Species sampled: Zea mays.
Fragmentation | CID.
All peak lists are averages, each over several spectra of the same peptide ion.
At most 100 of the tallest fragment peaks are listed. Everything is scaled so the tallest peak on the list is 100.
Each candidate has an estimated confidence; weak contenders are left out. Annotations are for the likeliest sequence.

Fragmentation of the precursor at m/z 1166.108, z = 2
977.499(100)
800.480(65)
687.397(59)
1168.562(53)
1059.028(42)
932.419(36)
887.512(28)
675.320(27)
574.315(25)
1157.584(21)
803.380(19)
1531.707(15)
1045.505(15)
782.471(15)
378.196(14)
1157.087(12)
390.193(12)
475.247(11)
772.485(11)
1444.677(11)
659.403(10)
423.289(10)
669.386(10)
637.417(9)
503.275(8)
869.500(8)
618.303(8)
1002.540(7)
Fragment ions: 390.193 is y(4), 503.275 is y(5), 618.303 is y(6), 675.320 is y(7), 803.380 is y(8), 932.419 is y(9), 1045.505 is y(10), 1444.677 is y(14), 1531.707 is y(15), 977.499 is y(19)^2, 1059.028 is y(20)^2, 378.196 is b(3), 475.247 is b(4), 574.315 is b(5), 687.397 is b(6), 800.480 is b(7), 887.512 is b(8), 1002.540 is b(9), 669.386 is b(6)-H2O, 782.471 is b(7)-H2O, 869.500 is b(8)-H2O, 659.403 is a(6), 772.485 is a(7), 1157.087 is parent-H2O^2, 1157.584 is parent-NH3^2, 423.289 is int PVLL
Putative peptide: TLYPVLLSN(deam)GNLIEQGDLEGGK
Assignment confidence: fairly high
PTMs: deamidation on N9
Calculated mass: 2330.2006 Da
Explained intensity: 91%